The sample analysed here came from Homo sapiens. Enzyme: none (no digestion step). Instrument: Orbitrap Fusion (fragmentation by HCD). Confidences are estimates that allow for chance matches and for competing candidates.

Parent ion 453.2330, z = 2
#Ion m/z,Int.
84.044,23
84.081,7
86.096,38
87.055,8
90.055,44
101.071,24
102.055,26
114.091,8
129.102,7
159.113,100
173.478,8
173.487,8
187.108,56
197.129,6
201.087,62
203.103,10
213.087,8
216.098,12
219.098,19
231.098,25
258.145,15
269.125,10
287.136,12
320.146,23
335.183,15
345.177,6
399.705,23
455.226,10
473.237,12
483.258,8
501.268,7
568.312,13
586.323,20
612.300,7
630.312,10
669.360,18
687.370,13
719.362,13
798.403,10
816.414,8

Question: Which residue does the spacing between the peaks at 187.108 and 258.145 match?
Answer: The gap comes to 71.037. The residue that fits is alanine (A), residue mass 71.037.

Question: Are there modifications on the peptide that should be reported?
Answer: None to report.

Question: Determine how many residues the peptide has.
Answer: A total of 9 residues.

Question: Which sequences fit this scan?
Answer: SVASQITEA
Probability: 99%

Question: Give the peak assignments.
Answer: 84.044 [immonium E-H2O]; 86.096 [immonium L/I]; 90.055 [y1]; 101.071 [immonium Q]; 102.055 [immonium E]; 159.113 [a2]; 187.108 [b2]; 201.087 [y2-H2O]; 203.103 [internal TE-CO]; 213.087 [internal TE-H2O]; 216.098 [internal SQ]; 219.098 [y2]; 231.098 [internal TE]; 258.145 [b3]; 269.125 [internal ASQ-H2O]; 287.136 [internal ASQ]; 320.146 [y3]; 345.177 [b4]; 455.226 [b5-H2O]; 473.237 [b5]; 568.312 [b6-H2O]; 586.323 [b6]; 630.312 [y6-H2O]; 669.360 [b7-H2O]; 687.370 [b7]; 719.362 [y7]; 798.403 [b8-H2O]; 816.414 [b8]